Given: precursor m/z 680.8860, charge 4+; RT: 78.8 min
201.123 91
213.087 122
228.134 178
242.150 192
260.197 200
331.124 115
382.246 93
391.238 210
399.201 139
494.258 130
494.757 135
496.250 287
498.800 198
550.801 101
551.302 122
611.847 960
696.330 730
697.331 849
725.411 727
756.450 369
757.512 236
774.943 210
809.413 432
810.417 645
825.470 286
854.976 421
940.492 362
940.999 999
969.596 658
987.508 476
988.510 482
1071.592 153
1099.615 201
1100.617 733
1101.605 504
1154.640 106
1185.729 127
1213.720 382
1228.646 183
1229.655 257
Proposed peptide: GGIFKPGVPAFTVVQPEGPLAVLRDR (90%)
Modified residues: none
Chemical formula: C126H202N34O33
Intensity explained: 27%
Bond coverage: 6 of 25
Source protein: Folylpolyglutamate synthase, mitochondrial (Fpgs, P48760)
Precursor neutral mass: 2719.515 Da
Stretches of unproven order: G1-I3, F4-F11, V14-Q15, P16-E17, G18-R26
Fragment ions: b(3) (228.13) | internal-KPGV (382.25) | internal-PEGPL (494.26) | y(9)++ (498.80) | y(11)++ (611.85) | y(13)++ (725.41) | y(14)++ (774.94) | y(15)++ (825.47) | b(11) (1071.59) | y(21)-H2O++ (1100.62) | b(12)-H2O (1154.64)

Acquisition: Species sampled: Mus musculus. Nuclear extracts from 50 million cells, sonication and Benzonase digestion, overnight GFP-trap magnetic agarose immunoprecipitation, five washes. The sample was digested using trypsin. Acquired on Q Exactive HF-X with HCD.